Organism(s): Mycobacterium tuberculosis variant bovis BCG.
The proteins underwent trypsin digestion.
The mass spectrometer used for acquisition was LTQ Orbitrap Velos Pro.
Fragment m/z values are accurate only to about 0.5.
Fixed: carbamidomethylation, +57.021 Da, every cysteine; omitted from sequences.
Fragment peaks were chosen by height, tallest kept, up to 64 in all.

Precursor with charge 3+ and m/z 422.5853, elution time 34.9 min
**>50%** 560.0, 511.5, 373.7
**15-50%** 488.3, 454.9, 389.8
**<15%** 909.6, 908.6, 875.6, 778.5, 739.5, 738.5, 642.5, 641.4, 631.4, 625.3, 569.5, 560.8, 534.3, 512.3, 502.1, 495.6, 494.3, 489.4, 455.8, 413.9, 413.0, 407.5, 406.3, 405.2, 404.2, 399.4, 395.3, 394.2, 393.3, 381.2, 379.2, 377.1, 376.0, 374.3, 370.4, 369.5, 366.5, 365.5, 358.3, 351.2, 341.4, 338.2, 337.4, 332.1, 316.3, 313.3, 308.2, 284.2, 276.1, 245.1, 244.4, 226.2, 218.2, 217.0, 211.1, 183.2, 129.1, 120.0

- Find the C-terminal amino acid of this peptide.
  It is lysine (K).

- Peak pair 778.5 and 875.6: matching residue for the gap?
  The gap is 97.1, which matches proline (P), residue mass 97.1.

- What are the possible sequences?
  FPLGLIHPFPK, 0.99

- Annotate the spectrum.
    560.0 y10²⁺
  373.7 y10³⁺
  511.5 y9²⁺
  454.9 y8²⁺
  488.3 y4
  389.8 b7²⁺
  217.0 a2
  245.1 b2
  374.3 y3-NH3
  641.4 b6
  625.3 y5
  489.4 y4 iso1
  358.3 b3
  778.5 b7
  738.5 y6
  642.5 b6 iso1
  875.6 b8
  739.5 y6 iso1

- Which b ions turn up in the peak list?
  b2, b3, b6, b7 and b8.

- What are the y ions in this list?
  y4, y5, y6, y8, y9 and y10.

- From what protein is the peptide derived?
  Probable acyl-CoA dehydrogenase FadE10 (fadE10, P9WQF7), residues 38 to 48.

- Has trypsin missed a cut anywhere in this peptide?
  No, none.